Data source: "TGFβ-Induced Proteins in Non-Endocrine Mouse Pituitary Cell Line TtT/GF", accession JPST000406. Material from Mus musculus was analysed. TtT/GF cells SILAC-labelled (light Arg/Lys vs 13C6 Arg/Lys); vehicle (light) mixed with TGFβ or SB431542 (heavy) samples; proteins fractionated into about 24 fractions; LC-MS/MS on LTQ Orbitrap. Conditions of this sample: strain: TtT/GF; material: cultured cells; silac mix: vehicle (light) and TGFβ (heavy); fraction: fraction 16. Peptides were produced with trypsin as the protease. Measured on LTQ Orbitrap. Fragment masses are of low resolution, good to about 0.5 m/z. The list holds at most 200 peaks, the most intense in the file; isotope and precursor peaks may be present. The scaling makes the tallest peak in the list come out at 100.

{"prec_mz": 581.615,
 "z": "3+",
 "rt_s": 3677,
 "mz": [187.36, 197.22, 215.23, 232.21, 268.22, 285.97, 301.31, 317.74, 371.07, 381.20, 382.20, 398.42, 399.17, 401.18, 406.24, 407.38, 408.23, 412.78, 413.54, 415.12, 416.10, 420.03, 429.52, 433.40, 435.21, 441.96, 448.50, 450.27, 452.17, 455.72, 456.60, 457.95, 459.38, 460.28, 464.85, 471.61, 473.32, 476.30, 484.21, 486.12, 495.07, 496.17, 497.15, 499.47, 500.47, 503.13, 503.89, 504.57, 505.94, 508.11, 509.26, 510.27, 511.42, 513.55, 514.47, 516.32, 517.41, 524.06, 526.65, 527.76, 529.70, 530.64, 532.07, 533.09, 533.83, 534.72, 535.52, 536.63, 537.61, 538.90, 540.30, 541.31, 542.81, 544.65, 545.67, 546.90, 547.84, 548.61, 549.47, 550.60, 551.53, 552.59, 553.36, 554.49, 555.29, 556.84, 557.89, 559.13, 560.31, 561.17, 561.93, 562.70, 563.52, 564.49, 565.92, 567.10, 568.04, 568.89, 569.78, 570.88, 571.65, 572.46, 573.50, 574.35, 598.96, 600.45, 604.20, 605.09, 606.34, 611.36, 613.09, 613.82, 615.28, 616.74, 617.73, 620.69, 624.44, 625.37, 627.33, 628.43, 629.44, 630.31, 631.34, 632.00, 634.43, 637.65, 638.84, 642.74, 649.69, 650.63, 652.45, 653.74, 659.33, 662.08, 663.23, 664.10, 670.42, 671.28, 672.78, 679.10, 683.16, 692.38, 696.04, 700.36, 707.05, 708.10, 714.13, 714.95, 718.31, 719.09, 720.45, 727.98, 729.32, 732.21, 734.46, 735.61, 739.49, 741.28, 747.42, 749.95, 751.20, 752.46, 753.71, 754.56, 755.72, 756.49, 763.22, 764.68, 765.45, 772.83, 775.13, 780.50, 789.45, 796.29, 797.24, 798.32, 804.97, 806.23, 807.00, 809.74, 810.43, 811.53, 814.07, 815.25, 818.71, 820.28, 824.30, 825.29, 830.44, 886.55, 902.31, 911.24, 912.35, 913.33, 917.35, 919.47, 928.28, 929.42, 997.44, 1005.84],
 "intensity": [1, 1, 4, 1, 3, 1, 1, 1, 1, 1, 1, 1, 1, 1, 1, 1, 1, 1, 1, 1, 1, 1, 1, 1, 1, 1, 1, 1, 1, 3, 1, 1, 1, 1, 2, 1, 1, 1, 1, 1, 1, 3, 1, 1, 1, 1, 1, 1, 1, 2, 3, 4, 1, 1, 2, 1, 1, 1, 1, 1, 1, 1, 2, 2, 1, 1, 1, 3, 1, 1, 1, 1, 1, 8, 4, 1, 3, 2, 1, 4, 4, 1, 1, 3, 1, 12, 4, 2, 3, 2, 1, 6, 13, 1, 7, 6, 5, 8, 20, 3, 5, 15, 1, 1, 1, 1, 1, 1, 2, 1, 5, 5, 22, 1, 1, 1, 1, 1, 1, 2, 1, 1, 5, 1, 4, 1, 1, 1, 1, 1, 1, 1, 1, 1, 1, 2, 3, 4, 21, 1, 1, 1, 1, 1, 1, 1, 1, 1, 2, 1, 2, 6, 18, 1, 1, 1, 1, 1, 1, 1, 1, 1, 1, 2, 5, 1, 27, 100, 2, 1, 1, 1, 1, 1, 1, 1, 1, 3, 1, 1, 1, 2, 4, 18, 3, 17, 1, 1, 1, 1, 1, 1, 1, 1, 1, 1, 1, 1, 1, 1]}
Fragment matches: 764.68 y13(2+) | 615.28 y10(2+) | 672.78 y11(2+) | 815.25 y7 or y14(2+) | 729.32 y12(2+) | 556.84 b10(2+) | 631.34 y5 | 215.23 b2 | 268.22 b3-H2O | 514.47 b5
Candidate: LTALDYHNPSGFNC[+57.0215]K[+6.0201]
Confidence in the match: secure
Other candidates: none found
Modified residues: carbamidomethylation on C14 and a heavy SILAC label on K15 | Molecular formula: C70[13C]6H113N21O24S | Theoretical neutral mass: 1741.8189 Da | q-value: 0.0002 | Measured neutral mass: 1741.823 Da